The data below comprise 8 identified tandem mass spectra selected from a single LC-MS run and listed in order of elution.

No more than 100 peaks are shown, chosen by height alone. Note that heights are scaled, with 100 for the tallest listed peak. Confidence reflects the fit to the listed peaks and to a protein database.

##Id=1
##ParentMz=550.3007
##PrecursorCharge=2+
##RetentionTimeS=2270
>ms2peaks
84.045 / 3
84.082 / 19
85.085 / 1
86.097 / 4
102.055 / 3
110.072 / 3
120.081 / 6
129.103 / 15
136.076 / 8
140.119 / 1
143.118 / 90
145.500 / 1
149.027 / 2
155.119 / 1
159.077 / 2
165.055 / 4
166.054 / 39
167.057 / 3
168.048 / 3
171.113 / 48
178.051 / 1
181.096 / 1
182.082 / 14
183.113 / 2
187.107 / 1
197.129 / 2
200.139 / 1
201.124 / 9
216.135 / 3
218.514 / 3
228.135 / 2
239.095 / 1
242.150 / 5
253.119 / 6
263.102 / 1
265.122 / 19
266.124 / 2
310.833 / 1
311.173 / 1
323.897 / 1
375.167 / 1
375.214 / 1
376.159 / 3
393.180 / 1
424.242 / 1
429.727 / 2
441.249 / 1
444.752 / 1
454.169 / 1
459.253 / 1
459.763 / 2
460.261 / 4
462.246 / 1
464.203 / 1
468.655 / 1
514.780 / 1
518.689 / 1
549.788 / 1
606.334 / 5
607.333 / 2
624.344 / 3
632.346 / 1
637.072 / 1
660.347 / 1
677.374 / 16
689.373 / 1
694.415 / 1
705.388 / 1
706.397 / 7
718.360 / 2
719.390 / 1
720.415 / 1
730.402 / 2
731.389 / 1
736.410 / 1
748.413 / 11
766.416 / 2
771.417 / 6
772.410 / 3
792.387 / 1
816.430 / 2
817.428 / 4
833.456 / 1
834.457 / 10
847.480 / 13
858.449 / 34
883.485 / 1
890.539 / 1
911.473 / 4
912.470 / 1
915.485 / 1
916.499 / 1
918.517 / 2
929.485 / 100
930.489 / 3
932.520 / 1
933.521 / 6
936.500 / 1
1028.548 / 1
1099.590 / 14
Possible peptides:
1. AVASFRSKAY (prob. 0.99)
Measured neutral mass: 1098.587 Da
Fragment assignments:
y(1) +Y	182.08
y(2) +A	253.12
y(5) +RSK	624.34
y(6) +F	771.42
y(7) +S	858.45
y(7)++	429.73
y(8) +A	929.49
y(9) +V	1028.55
y(9)++	514.78
b(2) +AV	171.11
b(3) +A	242.15
b(6) +SFR	632.35
b(7) +S	719.39
b(8) +K	847.48
b(8)++	424.24
b(9) +A	918.52
b(9)++	459.76
y(5)-H2O	606.33
y(8)-H2O	911.47
b(4)-H2O	311.17
a(2)	143.12
prec	1099.59
AS internal	159.08
KA internal	200.14
SK internal	216.14
ASFR internal	462.25
Imm-K-NH3	84.08
Imm-F	120.08
Imm-Y	136.08
Imm-K-NH3 iso1	85.09
y(5)-H2O iso1	607.33
y(8)-H2O iso1	912.47
y(8) iso1	930.49

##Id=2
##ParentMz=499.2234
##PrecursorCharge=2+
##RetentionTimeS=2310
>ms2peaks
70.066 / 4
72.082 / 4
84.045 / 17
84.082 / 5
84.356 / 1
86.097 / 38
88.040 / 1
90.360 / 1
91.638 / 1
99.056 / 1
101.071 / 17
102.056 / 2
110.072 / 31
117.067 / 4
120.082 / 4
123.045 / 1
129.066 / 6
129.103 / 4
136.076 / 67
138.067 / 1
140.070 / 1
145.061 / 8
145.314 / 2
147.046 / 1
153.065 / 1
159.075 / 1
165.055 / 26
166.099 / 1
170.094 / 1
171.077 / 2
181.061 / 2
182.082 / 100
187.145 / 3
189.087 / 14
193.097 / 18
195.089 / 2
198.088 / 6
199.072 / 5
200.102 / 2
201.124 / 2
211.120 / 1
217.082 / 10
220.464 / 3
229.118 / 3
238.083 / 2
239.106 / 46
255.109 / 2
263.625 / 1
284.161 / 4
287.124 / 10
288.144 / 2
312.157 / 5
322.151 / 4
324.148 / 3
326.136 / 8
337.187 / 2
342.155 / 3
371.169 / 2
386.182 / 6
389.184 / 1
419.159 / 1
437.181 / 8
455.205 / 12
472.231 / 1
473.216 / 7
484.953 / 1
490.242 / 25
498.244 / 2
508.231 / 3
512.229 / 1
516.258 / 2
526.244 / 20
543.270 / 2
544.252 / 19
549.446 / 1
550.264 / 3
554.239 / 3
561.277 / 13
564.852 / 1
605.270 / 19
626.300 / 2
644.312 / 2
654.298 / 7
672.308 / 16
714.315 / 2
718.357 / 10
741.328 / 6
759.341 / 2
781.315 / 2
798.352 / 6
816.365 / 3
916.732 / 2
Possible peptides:
1. HTFSAQSGY (prob. 0.95)
Measured neutral mass: 996.432 Da
Fragment assignments:
y(1) +Y	182.08
y(2) +G	239.11
y(3) +S	326.14
b(3) +HTF	386.18
b(4) +S	473.22
b(5) +A	544.25
b(6) +Q	672.31
b(7) +S	759.34
b(8) +G	816.37
b(4)-H2O	455.21
b(5)-H2O	526.24
b(5)-H2O++	263.63
b(6)-H2O	654.30
b(7)-H2O	741.33
b(7)-H2O++	371.17
b(8)-H2O	798.35
a(2)	211.12
a(5)	516.26
a(6)	644.31
SG-CO internal	117.07
SG internal	145.06
SA internal	159.08
AQ internal	200.10
Imm-Q-NH3	84.05
Imm-Q	101.07
Imm-H	110.07
Imm-F	120.08
Imm-Y	136.08

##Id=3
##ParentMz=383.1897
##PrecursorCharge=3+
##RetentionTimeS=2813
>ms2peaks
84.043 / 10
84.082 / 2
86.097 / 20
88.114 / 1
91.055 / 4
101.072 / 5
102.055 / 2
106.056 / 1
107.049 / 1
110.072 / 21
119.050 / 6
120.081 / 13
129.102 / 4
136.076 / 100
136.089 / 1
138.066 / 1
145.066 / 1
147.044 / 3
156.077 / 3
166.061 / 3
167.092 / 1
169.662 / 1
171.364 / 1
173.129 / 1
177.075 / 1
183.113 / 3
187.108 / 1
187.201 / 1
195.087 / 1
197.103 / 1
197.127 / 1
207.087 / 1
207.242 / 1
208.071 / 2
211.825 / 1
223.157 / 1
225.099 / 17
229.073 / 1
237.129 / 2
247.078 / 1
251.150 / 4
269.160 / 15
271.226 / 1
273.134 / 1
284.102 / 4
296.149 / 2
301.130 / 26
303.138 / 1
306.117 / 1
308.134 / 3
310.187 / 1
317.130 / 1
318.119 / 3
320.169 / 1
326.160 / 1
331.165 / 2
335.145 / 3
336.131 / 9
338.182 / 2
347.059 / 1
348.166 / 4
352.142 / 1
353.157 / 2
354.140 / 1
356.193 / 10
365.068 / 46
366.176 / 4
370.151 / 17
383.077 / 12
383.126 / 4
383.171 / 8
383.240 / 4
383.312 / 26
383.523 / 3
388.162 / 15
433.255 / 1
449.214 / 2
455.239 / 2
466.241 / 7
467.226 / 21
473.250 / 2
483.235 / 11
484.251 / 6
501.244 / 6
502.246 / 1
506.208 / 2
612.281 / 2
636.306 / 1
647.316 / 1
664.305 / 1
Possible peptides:
1. YHSLYQSHL (prob. 0.99)
Measured neutral mass: 1146.547 Da
Fragment assignments:
y(2) +HL	269.16
y(3) +S	356.19
y(4) +Q	484.25
y(5) +Y	647.32
b(2) +YH	301.13
b(3) +S	388.16
b(4) +L	501.24
b(5) +Y	664.31
y(2)-H2O	251.15
y(3)-H2O	338.18
y(4)-H2O	466.24
y(4)-NH3	467.23
b(3)-H2O	370.15
b(4)-H2O	483.24
a(2)	273.13
a(4)	473.25
HS-CO internal	197.10
HS-H2O internal	207.09
HS internal	225.10
QSH-H2O internal	335.15
QSH internal	353.16
Imm-Q-NH3	84.04
Imm-L/I	86.10
Imm-Q	101.07
Imm-H	110.07
Imm-Y	136.08
b(4) iso1	502.25

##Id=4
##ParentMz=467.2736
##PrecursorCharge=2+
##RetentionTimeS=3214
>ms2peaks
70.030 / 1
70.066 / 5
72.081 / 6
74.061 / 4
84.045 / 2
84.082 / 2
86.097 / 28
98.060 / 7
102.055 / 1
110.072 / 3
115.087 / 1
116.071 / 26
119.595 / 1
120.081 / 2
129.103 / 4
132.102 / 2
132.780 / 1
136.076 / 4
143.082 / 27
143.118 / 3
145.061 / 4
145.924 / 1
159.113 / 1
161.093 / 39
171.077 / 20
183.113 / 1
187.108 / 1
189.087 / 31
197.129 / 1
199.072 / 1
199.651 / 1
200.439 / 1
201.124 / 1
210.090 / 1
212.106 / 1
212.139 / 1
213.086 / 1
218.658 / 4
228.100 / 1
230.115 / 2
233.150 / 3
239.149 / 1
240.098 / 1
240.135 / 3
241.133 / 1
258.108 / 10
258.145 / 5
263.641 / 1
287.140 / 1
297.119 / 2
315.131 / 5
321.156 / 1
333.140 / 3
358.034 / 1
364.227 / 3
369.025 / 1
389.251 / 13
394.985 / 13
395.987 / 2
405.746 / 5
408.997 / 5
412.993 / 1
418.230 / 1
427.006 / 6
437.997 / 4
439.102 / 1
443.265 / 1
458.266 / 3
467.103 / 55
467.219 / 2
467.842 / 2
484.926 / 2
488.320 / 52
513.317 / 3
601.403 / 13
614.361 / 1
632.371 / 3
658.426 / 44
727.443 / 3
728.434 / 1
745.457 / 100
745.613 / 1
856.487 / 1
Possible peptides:
1. STSGIVRTL (prob. 0.99)
Measured neutral mass: 932.533 Da
Fragment assignments:
y(1) +L	132.10
y(2) +T	233.15
y(3) +R	389.25
y(4) +V	488.32
y(5) +I	601.40
y(6) +G	658.43
y(7) +S	745.46
b(2) +ST	189.09
b(4) +SG	333.14
y(7)-H2O	727.44
y(7)-NH3	728.43
y(7)-H2O++	364.23
b(2)-H2O	171.08
b(3)-H2O	258.11
b(4)-H2O	315.13
a(2)	161.09
prec-H2O++	458.27
SG internal	145.06
SGI-H2O internal	240.14
SGI internal	258.15
Imm-V	72.08
Imm-T	74.06
Imm-L/I	86.10

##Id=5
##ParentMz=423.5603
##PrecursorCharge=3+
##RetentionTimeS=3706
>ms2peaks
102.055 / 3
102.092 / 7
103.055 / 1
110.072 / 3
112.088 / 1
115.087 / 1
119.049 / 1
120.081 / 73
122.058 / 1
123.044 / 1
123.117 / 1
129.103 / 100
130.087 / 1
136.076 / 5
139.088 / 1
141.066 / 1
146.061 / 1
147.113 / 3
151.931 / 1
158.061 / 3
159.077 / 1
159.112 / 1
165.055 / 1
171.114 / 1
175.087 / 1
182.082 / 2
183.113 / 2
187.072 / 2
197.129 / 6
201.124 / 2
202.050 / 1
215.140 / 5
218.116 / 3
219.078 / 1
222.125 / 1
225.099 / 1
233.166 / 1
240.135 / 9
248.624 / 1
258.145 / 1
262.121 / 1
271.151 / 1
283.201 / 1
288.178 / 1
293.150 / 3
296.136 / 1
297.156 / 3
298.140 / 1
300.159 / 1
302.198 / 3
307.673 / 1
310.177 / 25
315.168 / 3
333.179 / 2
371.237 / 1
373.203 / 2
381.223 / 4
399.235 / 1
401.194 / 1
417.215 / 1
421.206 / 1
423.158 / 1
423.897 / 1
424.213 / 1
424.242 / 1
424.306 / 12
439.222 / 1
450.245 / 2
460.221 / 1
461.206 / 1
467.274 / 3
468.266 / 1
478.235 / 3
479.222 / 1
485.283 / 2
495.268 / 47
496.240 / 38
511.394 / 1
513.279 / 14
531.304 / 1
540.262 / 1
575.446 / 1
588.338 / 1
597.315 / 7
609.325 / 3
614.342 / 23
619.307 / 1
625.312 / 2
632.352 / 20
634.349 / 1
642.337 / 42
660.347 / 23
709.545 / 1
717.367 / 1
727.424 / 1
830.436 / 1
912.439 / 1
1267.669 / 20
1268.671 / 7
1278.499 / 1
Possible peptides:
1. EIRNFLGEKY (prob. 0.99)
Measured neutral mass: 1267.659 Da
Fragment assignments:
y(1) +Y	182.08
y(2) +K	310.18
y(3) +E	439.22
y(4) +G	496.24
y(4)++	248.62
y(5) +L	609.33
b(3) +EIR	399.24
b(4) +N	513.28
b(5) +F	660.35
y(2)-NH3	293.15
y(3)-H2O	421.21
y(4)-H2O	478.24
b(3)-H2O	381.22
b(4)-H2O	495.27
b(5)-H2O	642.34
a(1)	102.06
a(2)	215.14
a(3)	371.24
a(4)	485.28
a(5)	632.35
prec	1268.67
GE-CO internal	159.08
LG internal	171.11
GE internal	187.07
EK-H2O internal	240.14
EK internal	258.15
NF internal	262.12
RN internal	271.15
GEK-H2O internal	297.16
GEK internal	315.17
IRNF internal	531.30
Imm-R-NH3	112.09
Imm-F	120.08
Imm-Y	136.08

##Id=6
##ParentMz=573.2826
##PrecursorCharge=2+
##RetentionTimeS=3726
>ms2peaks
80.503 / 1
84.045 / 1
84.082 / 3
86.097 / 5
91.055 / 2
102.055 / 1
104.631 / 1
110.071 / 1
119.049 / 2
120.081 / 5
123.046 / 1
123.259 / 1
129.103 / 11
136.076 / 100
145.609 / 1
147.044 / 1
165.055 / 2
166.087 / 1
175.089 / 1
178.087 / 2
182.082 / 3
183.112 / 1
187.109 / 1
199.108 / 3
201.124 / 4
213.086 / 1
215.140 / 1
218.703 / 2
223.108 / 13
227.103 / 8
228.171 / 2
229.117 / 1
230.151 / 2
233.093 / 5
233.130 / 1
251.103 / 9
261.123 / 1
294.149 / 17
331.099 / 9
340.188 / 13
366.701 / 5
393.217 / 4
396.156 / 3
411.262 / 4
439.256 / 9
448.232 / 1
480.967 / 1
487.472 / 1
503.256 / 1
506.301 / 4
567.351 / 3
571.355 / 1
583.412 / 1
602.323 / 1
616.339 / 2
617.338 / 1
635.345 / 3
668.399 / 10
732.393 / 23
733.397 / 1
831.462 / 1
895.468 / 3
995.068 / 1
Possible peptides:
1. YSYPELVKM(ox) (prob. 0.99)
Measured neutral mass: 1144.551 Da
Fragment assignments:
y(2) +KM(ox)	294.15
y(3) +V	393.22
y(4) +L	506.30
y(5) +E	635.35
y(6) +P	732.39
y(6)++	366.70
y(7) +Y	895.47
y(7)++	448.23
b(2) +YS	251.10
y(2)-CH4SO	230.15
y(6)-CH4SO	668.40
y(7)-CH4SO	831.46
b(2)-H2O	233.09
b(3)-H2O	396.16
a(2)	223.11
PE-CO internal	199.11
PE internal	227.10
VK internal	228.17
YP-CO internal	233.13
YP internal	261.12
PEL internal	340.19
PELV internal	439.26
PELVK internal	567.35
Imm-E-H2O	84.05
Imm-K-NH3	84.08
Imm-L/I	86.10
Imm-E	102.06
Imm-Y	136.08
y(6) iso1	733.40

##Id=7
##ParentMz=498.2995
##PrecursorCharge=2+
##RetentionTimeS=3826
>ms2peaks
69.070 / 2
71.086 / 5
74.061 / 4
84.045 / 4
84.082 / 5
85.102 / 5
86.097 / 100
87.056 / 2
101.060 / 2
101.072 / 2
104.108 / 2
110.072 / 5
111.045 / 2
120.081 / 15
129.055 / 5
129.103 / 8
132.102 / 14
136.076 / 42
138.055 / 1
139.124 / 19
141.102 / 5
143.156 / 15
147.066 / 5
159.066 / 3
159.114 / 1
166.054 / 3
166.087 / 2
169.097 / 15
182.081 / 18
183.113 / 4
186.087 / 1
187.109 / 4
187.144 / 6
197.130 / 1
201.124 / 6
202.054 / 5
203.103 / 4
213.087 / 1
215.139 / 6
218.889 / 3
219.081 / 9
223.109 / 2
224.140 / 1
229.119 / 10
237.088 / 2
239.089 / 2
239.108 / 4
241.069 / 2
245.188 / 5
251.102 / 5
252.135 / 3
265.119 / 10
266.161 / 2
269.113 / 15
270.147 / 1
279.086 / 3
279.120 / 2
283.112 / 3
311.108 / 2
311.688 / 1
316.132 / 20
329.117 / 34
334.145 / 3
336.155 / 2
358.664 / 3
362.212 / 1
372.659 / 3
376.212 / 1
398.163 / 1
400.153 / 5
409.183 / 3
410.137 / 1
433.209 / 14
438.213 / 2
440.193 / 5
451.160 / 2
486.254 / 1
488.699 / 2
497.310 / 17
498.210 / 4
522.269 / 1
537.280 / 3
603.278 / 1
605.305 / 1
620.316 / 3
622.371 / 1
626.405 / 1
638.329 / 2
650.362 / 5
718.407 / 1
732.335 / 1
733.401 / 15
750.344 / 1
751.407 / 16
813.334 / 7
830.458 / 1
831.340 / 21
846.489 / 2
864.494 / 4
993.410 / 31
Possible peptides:
1. KHGDVITII (prob. 0.99)
Measured neutral mass: 994.584 Da
Fragment assignments:
y(1) +I	132.10
y(2) +I	245.19
b(2) +KH	266.16
b(4) +GD	438.21
b(5) +V	537.28
b(6) +I	650.36
b(7) +T	751.41
b(7)++	376.21
b(8) +I	864.49
b(7)-H2O	733.40
b(8)-H2O	846.49
a(6)	622.37
HGDV internal	409.18
Imm-T	74.06
Imm-K-NH3	84.08
Imm-L/I	86.10
Imm-H	110.07

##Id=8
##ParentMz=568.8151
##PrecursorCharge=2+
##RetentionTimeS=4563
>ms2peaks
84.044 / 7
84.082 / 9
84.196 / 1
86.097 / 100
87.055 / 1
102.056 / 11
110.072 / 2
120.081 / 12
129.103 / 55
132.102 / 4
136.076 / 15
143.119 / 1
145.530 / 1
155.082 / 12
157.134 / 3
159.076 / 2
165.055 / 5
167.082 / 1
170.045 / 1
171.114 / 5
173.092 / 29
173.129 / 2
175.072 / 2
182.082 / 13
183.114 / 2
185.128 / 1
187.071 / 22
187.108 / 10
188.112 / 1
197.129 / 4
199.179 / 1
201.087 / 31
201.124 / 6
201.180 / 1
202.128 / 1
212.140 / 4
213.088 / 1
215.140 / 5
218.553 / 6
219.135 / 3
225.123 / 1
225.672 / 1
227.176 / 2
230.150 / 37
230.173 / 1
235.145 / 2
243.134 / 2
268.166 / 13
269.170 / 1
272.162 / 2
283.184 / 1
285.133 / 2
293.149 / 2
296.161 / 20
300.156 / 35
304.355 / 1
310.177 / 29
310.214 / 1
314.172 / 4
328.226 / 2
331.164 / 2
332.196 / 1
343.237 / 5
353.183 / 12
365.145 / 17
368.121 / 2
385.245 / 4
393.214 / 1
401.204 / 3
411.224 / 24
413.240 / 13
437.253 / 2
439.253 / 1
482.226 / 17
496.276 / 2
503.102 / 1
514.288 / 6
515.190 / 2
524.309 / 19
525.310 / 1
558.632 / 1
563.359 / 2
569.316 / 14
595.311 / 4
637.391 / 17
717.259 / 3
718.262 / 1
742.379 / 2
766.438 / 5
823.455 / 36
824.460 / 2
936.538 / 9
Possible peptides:
1. EALGEIITKY (prob. 0.99)
Measured neutral mass: 1135.616 Da
Fragment assignments:
y(1) +Y	182.08
y(2) +K	310.18
y(3) +T	411.22
y(4) +I	524.31
y(5) +I	637.39
y(6) +E	766.44
y(7) +G	823.46
y(8) +L	936.54
b(2) +EA	201.09
b(3) +L	314.17
y(2)-NH3	293.15
y(3)-H2O	393.21
b(3)-H2O	296.16
b(4)-H2O	353.18
b(5)-H2O	482.23
b(6)-H2O	595.31
a(1)	102.06
a(2)	173.09
LG-CO internal	143.12
AL-CO internal	157.13
GE-CO internal	159.08
LG internal	171.11
AL internal	185.13
GE internal	187.07
IT-H2O internal	197.13
II-CO internal	199.18
TK-H2O internal	212.14
IT internal	215.14
EI-H2O internal	225.12
II internal	227.18
TK internal	230.15
EI internal	243.13
LGE internal	300.16
IIT-H2O internal	310.21
IIT internal	328.23
ITK internal	343.24
LGEI internal	413.24
Imm-E-H2O	84.04
Imm-K-NH3	84.08
Imm-L/I	86.10
Imm-Y	136.08
y(4) iso1	525.31
y(7) iso1	824.46

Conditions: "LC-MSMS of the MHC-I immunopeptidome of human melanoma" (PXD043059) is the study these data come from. Source organism: Homo sapiens. Sample details: extract: MHC class I immunoprecipitated peptides. Prep note: protease digestion skipped. The instrument used was orbitrap.